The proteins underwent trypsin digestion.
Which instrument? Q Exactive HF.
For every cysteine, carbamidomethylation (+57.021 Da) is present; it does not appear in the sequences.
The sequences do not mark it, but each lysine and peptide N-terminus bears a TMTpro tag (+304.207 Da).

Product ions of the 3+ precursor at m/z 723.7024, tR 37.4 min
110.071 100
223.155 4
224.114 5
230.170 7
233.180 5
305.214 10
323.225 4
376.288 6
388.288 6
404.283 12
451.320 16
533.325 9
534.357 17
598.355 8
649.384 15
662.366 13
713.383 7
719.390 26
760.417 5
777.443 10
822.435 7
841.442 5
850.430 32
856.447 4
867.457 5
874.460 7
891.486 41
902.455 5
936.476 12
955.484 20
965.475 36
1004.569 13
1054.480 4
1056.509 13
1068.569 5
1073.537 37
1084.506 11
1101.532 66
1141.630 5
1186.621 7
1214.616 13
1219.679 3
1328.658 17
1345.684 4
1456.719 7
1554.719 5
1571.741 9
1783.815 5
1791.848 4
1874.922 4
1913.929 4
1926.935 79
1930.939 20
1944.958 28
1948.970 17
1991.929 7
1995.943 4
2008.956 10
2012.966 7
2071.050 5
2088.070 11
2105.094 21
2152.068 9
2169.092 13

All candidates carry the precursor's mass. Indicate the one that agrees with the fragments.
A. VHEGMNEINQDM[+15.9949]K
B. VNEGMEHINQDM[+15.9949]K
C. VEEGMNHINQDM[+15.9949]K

Option C: VEEGMNHINQDM[+15.9949]K. Number of matched b and y ions: 12 for A, 12 for B and 16 for C.

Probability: 99%
Peak labels: {"451.320": "y1", "598.355": "y2", "713.383": "y3", "841.442": "y4", "955.484": "y5", "1068.569": "y6", "404.283": "b1", "533.325": "b2", "662.366": "b3", "719.390": "b4", "850.430": "b5", "1101.532": "b7", "1214.616": "b8", "1328.658": "b9", "1456.719": "b10", "1571.741": "b11", "534.357": "y2-CH4SO", "649.384": "y3-CH4SO", "777.443": "y4-CH4SO", "891.486": "y5-CH4SO", "1004.569": "y6-CH4SO", "1141.630": "y7-CH4SO", "1084.506": "b7-NH3", "1554.719": "b11-NH3", "376.288": "a1", "822.435": "a5", "1073.537": "a7", "1186.621": "a8", "2169.092": "prec", "110.071": "imm. H", "305.214": "tag ion"}